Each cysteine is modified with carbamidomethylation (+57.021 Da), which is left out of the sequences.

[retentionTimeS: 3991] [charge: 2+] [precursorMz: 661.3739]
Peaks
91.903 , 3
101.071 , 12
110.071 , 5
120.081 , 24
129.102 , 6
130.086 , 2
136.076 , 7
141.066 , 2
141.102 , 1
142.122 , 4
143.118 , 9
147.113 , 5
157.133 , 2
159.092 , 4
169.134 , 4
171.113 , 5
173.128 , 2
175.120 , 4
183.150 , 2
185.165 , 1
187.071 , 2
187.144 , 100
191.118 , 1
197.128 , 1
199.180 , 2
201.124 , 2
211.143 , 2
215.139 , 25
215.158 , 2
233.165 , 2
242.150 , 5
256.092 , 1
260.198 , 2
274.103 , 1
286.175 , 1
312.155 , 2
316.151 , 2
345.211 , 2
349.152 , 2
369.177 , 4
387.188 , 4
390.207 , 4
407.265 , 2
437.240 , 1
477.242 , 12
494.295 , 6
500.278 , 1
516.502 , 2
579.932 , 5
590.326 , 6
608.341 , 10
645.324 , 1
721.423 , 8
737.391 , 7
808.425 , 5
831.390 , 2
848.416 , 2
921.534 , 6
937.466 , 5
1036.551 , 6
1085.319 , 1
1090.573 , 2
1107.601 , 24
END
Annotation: 187.144 (a2), 215.139 (b2), 120.081 (imm(F)), 1107.601 (y10), 608.341 (y5), 721.423 (y6), 129.102 (y1-H2O), 921.534 (y8), 590.326 (y5-H2O), 494.295 (y4), 147.113 (y1), 387.188 (internal IADS), 130.086 (y1-NH3), 173.128 (internal SL-CO), 187.071 (internal AD), 407.265 (y3), 260.198 (y2), 349.152 (internal NSF), 1090.573 (y10-NH3), 316.151 (internal DSL), 201.124 (internal SL), 197.128 (b2-H2O), 286.175 (b3), 274.103 (internal ADS), 256.092 (internal ADS-H2O)
Hits:
  TIADSLINSFLK | confident
Monoisotopic mass: 1320.7289 Da
Error: +3.3 ppm
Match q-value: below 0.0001
Source protein: Kinesin-like protein KIF14 (KIF14, Q15058)
Position in protein: 1262-1273
Organism: Homo sapiens
Neutral mass: 1320.733 Da
Order not fixed by the main ion series: T1-I2, S5-L6

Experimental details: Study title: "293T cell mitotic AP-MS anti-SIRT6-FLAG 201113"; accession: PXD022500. The sample comes from Homo sapiens. Protease for the digest: trypsin. The mass spectrometer used was Q Exactive HF, with HCD as the fragmentation method.